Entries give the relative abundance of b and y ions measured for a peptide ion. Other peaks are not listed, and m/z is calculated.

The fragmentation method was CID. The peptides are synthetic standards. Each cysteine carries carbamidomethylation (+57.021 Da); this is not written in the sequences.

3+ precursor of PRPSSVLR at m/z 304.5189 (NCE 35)
[288.203]=100 y2
[175.119]=59 y1
[329.698]=59 y6++
[254.161]=48 b2
[387.271]=30 y3
[407.748]=30 y7++
[525.278]=20 b5
[263.143]=17 b5++
[194.139]=14 y3++
[351.214]=14 b3
[474.303]=11 y4
[281.171]=9 y5++
[369.219]=9 b7++
[312.677]=8 b6++
[438.246]=8 b4
[176.111]=7 b3++
[219.627]=7 b4++
[237.655]=6 y4++
[144.605]=2 y2++
[561.336]=1 y5

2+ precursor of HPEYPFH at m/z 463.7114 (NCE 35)
[395.182]=100 y6++
[789.357]=40 y6
[771.346]=33 b6
[235.119]=23 b2
[386.177]=22 b6++
[156.077]=21 y1
[692.304]=19 y5
[400.198]=11 y3
[346.656]=8 y5++
[563.261]=8 y4
[364.162]=6 b3
[312.642]=5 b5++
[527.225]=4 b4
[303.145]=3 y2
[282.134]=2 y4++
[624.278]=2 b5

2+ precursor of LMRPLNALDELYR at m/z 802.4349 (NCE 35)
[1024.561]=100 b9
[580.309]=86 y4
[1203.637]=68 y10
[1153.603]=25 b10
[451.266]=17 y3
[401.233]=16 b3
[1266.688]=13 b11
[1429.751]=13 b12
[879.457]=9 y7
[695.336]=8 y5
[680.373]=7 y11++
[725.413]=7 b6
[745.893]=7 y12++
[909.534]=7 b8
[993.500]=7 y8
[602.322]=4 y10++
[577.305]=3 b10++
[611.370]=3 b5
[715.379]=3 b12++
[808.420]=3 y6
[338.182]=2 y2
[497.254]=2 y8++
[512.784]=2 b9++
[633.847]=2 b11++
[796.450]=2 b7
[1106.584]=2 y9
[398.729]=1 b7++
[498.286]=1 b4
[553.796]=1 y9++

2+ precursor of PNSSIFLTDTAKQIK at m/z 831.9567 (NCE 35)
[803.462]=100 y7
[1164.662]=77 y10
[904.510]=45 y8
[1017.594]=40 y9
[688.435]=29 y6
[726.409]=26 y13++
[759.404]=26 b7
[758.904]=19 b14++
[783.430]=17 y14++
[975.478]=17 b9
[702.362]=16 b13++
[646.320]=12 b6
[1277.746]=11 y11
[1275.658]=10 b12
[299.135]=8 b3
[1516.801]=8 b14
[1147.563]=7 b11
[1451.810]=7 y13
[499.251]=6 b5
[516.350]=6 y4
[388.255]=5 y3
[682.893]=5 y12++
[1364.778]=5 y12
[452.759]=4 y8++
[582.835]=4 y10++
[587.388]=4 y5
[638.333]=4 b12++
[860.451]=4 b8
[386.167]=3 b4
[639.377]=3 y11++
[1403.717]=3 b13
[260.197]=2 y2
[509.301]=2 y9++
[1076.526]=2 b10
[402.235]=1 y7++

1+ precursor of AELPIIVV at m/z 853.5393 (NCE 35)
[736.460]=100 b7
[637.392]=63 b6
[540.376]=32 y5
[524.308]=18 b5
[653.460]=7 y6
[411.224]=2 b4
[314.171]=1 b3

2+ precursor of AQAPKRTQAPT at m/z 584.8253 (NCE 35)
[485.277]=100 y9++
[898.510]=100 y8
[952.532]=100 b9
[449.759]=71 y8++
[217.118]=50 y2
[476.770]=43 b9++
[969.548]=43 y9
[881.495]=36 b8
[271.140]=29 b3
[525.296]=29 b10++
[753.437]=29 b7
[200.103]=21 b2
[673.363]=21 y6
[652.389]=14 b6
[549.307]=7 y10++